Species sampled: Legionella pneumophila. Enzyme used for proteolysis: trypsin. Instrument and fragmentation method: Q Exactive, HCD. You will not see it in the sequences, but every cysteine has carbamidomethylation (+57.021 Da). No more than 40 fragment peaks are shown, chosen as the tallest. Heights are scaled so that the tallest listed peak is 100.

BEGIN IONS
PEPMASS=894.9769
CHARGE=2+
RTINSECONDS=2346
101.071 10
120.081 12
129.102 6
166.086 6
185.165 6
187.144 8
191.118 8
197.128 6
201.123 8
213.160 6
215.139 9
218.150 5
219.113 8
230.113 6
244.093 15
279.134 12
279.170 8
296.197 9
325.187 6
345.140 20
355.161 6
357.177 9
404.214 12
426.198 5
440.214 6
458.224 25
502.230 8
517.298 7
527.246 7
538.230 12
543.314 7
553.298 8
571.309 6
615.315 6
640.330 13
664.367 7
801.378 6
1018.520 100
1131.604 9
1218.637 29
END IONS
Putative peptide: LTQDISIPQEFIGEAK
Confidence in the match: 99%
Competing matches: -
Calculated monoisotopic mass: 1787.9305 Da
Precursor mass error: +4.9 ppm
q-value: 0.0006
Neutral mass: 1787.939 Da
Residues whose order the peaks leave open: L1-T2, Q3-D4, P8-E10, G13-E14, A15-K16
Ion assignments: 218.150 y2, 404.214 y4, 517.298 y5, 664.367 y6, 1018.520 y9, 1131.604 y10, 1218.637 y11, 215.139 b2, 458.224 b4, 571.309 b5, 129.102 y1-H2O, 201.123 y2-NH3, 197.128 b2-H2O, 325.187 b3-H2O, 440.214 b4-H2O, 553.298 b5-H2O, 640.330 b6-H2O, 187.144 a2, 543.314 a5, 230.113 int. TQ, 244.093 int. QD, 345.140 int. TQD, 355.161 int. PQE, 357.177 int. QDI, 502.230 int. PQEF, 615.315 int. PQEFI, 101.071 immonium Q, 120.081 immonium F